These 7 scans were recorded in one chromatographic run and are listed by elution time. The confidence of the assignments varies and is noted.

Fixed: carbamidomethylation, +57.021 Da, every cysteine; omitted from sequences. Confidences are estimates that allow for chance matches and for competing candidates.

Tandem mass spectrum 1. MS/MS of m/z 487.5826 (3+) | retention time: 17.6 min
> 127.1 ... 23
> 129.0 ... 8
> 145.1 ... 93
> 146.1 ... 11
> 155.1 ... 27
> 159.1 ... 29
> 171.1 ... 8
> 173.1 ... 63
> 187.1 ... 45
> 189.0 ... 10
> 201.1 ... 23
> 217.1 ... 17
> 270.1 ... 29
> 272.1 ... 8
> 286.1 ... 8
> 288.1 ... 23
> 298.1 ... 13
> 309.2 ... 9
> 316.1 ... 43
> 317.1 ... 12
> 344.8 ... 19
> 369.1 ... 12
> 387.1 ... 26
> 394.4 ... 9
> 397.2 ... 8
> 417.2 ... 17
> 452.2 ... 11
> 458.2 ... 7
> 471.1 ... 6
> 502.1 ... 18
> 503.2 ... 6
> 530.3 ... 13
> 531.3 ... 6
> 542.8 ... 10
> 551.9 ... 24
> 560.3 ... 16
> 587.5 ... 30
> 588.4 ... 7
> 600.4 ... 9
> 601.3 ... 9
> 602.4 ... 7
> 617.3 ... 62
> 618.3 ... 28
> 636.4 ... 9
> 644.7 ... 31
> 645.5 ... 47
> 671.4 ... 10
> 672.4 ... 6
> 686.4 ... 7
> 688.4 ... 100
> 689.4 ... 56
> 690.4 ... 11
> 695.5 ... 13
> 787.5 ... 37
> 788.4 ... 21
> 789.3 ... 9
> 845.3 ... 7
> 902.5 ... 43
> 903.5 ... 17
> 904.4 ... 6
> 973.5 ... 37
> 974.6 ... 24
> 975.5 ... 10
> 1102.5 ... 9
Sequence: LGSTPTSGASIDPEK as its M+1 isotope
Match probability: 98%
Modifications: none
Calculated mass: 1458.7202 Da
Backbone bonds with an ion: 5 of 14
Neutral mass: 1459.726 Da (M+1 peak)
Stretches of unproven order: L1-G2, S3-T6, S7-A9, I11-D12, P13-K15
What each peak is:
- b2, 171.1
- y3^2+, 187.1
- y6^2+, 344.8
- b9^2+, 387.1
- y9^2+, 452.2
- y4-17, 471.1
- y5, 601.3
- y13^2+, 645.5
- y6, 688.4
- y6 M+1, 689.4

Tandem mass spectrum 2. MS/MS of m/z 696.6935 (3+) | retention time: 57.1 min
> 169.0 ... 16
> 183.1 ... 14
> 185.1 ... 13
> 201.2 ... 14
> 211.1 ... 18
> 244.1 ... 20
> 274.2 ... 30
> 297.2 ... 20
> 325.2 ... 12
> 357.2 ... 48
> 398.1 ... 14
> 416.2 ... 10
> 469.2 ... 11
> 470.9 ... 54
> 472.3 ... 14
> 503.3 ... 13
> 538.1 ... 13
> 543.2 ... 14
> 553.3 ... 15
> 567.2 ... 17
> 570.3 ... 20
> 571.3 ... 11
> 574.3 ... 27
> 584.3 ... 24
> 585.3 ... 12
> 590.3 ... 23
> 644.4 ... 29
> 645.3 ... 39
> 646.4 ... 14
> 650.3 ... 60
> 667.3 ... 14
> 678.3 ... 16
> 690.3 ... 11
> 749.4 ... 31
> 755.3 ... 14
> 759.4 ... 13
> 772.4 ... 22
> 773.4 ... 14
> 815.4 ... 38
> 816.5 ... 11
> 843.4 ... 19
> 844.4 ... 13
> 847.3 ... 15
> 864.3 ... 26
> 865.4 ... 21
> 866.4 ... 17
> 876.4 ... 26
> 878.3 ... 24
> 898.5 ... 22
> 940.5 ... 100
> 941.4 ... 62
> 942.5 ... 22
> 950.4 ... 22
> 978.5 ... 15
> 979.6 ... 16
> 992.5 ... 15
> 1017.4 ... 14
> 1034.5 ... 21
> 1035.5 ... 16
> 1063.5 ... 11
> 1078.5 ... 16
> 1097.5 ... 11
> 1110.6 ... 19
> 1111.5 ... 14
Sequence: VTAENEYGIGLPAQTADPIK as its M+1 isotope
Match probability: 65%
Close rivals: VTAEN(+0.98)EYGIGLPAQTADPIK (20%)
Neutral mass: 2087.059 Da (M+1 peak)
What each peak is, assuming the first:
- b2-18, 183.1
- b2, 201.2
- a3, 244.1
- y3, 357.2
- y9^2+, 470.9
- y4, 472.3
- y5, 543.2
- b11^2+, 574.3
- y6, 644.4
- y7, 772.4
- y8, 843.4
- b8-17, 847.3
- b8, 864.3
- y9, 940.5
- y9 M+1, 941.4
- b10, 1034.5
- b10 M+1, 1035.5
- y11, 1110.6
- y11 M+1, 1111.5

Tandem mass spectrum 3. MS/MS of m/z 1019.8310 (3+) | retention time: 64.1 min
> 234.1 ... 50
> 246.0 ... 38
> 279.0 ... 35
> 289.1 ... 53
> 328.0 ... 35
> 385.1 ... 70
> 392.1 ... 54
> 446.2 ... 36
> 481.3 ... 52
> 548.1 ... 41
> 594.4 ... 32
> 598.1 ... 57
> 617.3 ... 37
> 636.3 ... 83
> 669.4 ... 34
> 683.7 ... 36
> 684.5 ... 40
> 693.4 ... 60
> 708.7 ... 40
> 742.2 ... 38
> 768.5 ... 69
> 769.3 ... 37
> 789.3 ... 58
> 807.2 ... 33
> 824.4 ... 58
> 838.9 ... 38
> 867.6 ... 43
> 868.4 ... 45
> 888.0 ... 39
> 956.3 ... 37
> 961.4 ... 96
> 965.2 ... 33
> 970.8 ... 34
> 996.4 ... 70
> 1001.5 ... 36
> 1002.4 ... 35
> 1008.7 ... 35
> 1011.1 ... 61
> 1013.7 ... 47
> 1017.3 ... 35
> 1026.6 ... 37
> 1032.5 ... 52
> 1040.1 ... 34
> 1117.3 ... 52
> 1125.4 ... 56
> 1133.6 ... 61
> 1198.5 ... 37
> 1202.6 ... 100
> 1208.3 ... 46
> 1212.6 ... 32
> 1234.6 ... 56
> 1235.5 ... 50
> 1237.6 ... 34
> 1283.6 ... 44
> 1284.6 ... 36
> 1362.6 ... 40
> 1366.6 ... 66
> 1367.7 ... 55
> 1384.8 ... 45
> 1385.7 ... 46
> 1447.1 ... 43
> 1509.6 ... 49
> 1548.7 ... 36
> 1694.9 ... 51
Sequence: RLDVGGAVVEESATYFQ(+0.98)TTAHSTPFSASK
Match probability: 35%
Close rivals: RLDVGGAVVEESATYFQTTAHSTPFSASK as its M+1 isotope (25%)
Neutral mass: 3056.471 Da
What each peak is, assuming the first:
- y2, 234.1
- b3, 385.1
- y4, 392.1
- y6, 636.3
- b7, 669.4
- b8, 768.5
- b8 M+1, 769.3
- y8, 824.4
- b9, 867.6
- y16^2+, 888.0
- y9, 961.4
- b10, 996.4
- b19^2+, 1013.7
- y10, 1032.5
- b11, 1125.4
- y11, 1133.6
- b12, 1212.6
- y12, 1234.6
- y12 M+1, 1235.5
- b13, 1283.6
- b13 M+1, 1284.6
- b16, 1694.9

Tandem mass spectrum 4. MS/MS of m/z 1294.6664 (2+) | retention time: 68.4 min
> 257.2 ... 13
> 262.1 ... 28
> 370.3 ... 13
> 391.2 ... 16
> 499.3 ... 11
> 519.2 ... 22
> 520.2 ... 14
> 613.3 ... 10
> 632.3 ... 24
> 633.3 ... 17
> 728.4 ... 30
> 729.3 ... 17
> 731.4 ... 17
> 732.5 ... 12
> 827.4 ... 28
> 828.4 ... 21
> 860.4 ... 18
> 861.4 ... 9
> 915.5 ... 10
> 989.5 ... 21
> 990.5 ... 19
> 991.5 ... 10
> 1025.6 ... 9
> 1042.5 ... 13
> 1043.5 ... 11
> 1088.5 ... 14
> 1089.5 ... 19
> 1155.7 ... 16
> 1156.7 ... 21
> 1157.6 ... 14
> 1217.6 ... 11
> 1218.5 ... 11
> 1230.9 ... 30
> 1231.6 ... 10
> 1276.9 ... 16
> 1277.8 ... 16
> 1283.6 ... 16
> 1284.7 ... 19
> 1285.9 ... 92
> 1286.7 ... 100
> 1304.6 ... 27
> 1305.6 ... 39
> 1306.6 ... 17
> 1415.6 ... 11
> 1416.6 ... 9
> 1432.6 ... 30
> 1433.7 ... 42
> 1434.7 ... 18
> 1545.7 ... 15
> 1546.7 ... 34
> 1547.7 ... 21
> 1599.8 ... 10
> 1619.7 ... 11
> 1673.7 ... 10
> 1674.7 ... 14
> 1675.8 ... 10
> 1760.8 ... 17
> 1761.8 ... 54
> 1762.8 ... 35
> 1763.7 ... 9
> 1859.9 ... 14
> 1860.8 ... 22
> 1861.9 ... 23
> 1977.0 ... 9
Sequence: KKLENDVSQLQSEVEEVIQESR as its M+1 isotope
Match probability: 60%
Close rivals: KKLENDVSQLQ(+0.98)SEVEEVIQESR (10%); KKLEN(+0.98)DVSQLQSEVEEVIQESR (5%)
Neutral mass: 2587.318 Da (M+1 peak)
What each peak is, assuming the first:
- b2, 257.2
- y2, 262.1
- b3, 370.3
- y3, 391.2
- b4, 499.3
- y4, 519.2
- b5, 613.3
- y5, 632.3
- b6, 728.4
- b6 M+1, 729.3
- y6, 731.4
- b7, 827.4
- y7, 860.4
- y7 M+1, 861.4
- y8, 989.5
- b9-17, 1025.6
- b9, 1042.5
- b9 M+1, 1043.5
- y9, 1088.5
- b10, 1155.7
- y10, 1217.6
- b11, 1283.6
- y11, 1304.6
- y12-17, 1415.6
- y12-17 M+1, 1416.6
- y12, 1432.6
- y13, 1545.7
- y14, 1673.7
- y15, 1760.8
- y16, 1859.9

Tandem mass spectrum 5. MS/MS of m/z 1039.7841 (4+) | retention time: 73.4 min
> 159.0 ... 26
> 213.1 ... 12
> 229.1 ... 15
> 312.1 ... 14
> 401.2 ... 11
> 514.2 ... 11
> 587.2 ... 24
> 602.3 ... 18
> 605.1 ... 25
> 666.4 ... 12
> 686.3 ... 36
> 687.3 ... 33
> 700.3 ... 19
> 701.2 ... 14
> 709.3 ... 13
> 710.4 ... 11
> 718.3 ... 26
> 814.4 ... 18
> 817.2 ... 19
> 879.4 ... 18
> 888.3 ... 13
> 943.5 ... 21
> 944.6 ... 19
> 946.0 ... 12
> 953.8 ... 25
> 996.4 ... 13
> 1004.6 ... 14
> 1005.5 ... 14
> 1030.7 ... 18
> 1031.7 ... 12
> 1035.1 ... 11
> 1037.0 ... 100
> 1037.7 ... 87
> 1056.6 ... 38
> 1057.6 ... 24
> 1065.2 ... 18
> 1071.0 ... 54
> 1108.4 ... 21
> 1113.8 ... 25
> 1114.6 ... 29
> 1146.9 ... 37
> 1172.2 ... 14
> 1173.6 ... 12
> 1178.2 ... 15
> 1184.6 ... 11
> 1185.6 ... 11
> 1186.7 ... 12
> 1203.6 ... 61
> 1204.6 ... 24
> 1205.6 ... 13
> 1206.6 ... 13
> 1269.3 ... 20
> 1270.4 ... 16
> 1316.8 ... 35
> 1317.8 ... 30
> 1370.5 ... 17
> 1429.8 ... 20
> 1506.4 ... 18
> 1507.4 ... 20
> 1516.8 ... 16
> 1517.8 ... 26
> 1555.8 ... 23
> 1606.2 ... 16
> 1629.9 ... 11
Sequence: DSDWTLVETPPGEEQAKQNANSQLSILFIEKPQGGTVK as its M+1 isotope
Match probability: 85%
Modifications: none
Calculated mass: 4154.0808 Da
Backbone bonds with an ion: 15 of 37
Neutral mass: 4155.107 Da (M+1 peak)
Stretches of unproven order: D1-T5, P11-Q23, P32-K38
What each peak is:
- imm. W, 159.0
- b5-18, 587.2
- y11^2+, 602.3
- b5, 605.1
- y7, 686.3
- b6-18, 700.3
- b6, 718.3
- y8, 814.4
- y9, 943.5
- y28^3+, 1004.6
- parent-18^4+, 1035.1
- y29^3+, 1037.0
- y10, 1056.6
- y10 M+1, 1057.6
- y30^3+, 1071.0
- y31^3+, 1113.8
- y32^3+, 1146.9
- y33^3+, 1184.6
- y11-17, 1186.7
- y11, 1203.6
- y11 M+1, 1204.6
- y12, 1316.8
- y12 M+1, 1317.8
- y13, 1429.8
- y28^2+, 1506.4
- y14, 1516.8
- y15, 1629.9

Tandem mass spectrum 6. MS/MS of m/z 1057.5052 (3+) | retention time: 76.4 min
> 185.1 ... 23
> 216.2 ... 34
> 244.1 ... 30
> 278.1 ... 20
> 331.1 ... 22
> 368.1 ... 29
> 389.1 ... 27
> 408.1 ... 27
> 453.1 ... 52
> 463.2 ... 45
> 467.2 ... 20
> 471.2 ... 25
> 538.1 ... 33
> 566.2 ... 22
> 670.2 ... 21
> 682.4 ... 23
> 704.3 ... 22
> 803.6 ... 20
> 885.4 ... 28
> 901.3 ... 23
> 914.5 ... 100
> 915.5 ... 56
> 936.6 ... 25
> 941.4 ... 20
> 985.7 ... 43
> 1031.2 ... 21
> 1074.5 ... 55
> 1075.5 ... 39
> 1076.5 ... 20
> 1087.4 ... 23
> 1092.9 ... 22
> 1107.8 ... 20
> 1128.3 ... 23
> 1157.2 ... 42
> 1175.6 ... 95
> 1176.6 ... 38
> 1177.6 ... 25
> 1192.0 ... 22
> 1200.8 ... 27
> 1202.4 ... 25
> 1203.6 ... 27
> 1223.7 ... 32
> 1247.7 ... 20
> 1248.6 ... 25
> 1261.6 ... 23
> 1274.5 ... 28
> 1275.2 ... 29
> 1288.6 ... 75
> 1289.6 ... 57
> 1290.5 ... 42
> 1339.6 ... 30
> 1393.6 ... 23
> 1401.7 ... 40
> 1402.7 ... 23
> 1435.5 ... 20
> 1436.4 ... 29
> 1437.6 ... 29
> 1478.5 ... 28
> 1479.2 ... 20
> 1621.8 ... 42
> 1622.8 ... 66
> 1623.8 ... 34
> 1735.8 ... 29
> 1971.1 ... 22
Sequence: SKDYEFMWNPHLGYILTCPSN(+0.98)LGTGLR
Match probability: 50%
Close rivals: SKDYEFMWN(+0.98)PHLGYILTCPSNLGTGLR (25%)
Neutral mass: 3169.494 Da
What each peak is, assuming the first:
- b2, 216.2
- b3, 331.1
- b13^2+, 803.6
- b7, 901.3
- y9, 915.5
- b15^2+, 941.4
- y18^2+, 985.7
- y10, 1075.5
- y10 M+1, 1076.5
- b8, 1087.4
- y11, 1176.6
- y11 M+1, 1177.6
- y22^2+, 1274.5
- y12, 1289.6
- y12 M+1, 1290.5
- y23^2+, 1339.6
- b11, 1435.5
- y25^2+, 1478.5
- y15, 1622.8
- y15 M+1, 1623.8
- y16, 1735.8

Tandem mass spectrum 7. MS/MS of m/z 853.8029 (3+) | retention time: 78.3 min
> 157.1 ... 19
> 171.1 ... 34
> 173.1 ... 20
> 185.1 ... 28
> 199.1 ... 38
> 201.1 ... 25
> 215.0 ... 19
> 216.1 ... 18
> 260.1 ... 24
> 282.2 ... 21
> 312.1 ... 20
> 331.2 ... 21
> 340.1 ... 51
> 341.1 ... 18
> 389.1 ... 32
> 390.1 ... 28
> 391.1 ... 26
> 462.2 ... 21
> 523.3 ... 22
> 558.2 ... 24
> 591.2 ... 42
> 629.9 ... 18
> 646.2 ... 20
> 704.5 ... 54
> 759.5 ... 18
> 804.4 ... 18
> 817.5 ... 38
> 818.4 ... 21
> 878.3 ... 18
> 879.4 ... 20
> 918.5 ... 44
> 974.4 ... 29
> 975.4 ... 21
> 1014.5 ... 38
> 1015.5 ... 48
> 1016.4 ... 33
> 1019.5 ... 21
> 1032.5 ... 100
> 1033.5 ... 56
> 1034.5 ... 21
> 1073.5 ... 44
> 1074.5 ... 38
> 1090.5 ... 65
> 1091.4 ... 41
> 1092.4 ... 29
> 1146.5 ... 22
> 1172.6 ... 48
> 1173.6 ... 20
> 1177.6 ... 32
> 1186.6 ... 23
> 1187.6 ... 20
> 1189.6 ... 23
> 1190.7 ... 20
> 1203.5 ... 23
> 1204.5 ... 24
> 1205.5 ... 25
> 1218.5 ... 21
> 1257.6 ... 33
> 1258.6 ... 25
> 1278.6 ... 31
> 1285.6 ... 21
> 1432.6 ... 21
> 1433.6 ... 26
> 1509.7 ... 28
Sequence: LSVTDDKNTVLALR(+0.98)NTLIESDLK
Match probability: 99%
Modifications: citrullination on R14
Calculated mass: 2558.3803 Da
Precursor mass error: +2.6 ppm
Backbone bonds with an ion: 14 of 22
Neutral mass: 2558.387 Da
Stretches of unproven order: L1-S2, V3-K7, N8-T9, S20-D21, L22-K23
What each peak is:
- a2, 173.1
- b2, 201.1
- y2, 260.1
- b3-18, 282.2
- y4, 462.2
- y5, 591.2
- y6, 704.5
- b7, 759.5
- y7, 817.5
- y7 M+1, 818.4
- y8, 918.5
- b9, 974.4
- b9 M+1, 975.4
- y9-17, 1015.5
- y9-17 M+1, 1016.4
- y9, 1032.5
- y9 M+1, 1033.5
- b10, 1073.5
- b10 M+1, 1074.5
- y10-17, 1172.6
- y10-17 M+1, 1173.6
- b11, 1186.6
- b11 M+1, 1187.6
- y10, 1189.6
- y10 M+1, 1190.7
- b12, 1257.6
- b12 M+1, 1258.6
- y11-17, 1285.6

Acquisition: Source species: Homo sapiens. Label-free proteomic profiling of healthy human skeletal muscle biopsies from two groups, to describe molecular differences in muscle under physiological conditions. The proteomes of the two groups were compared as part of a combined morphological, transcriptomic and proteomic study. Enzyme used for proteolysis: trypsin. Spectra from Orbitrap Fusion Lumos, fragmentation method HCD. Expect fragment mass errors of up to 0.5 m/z.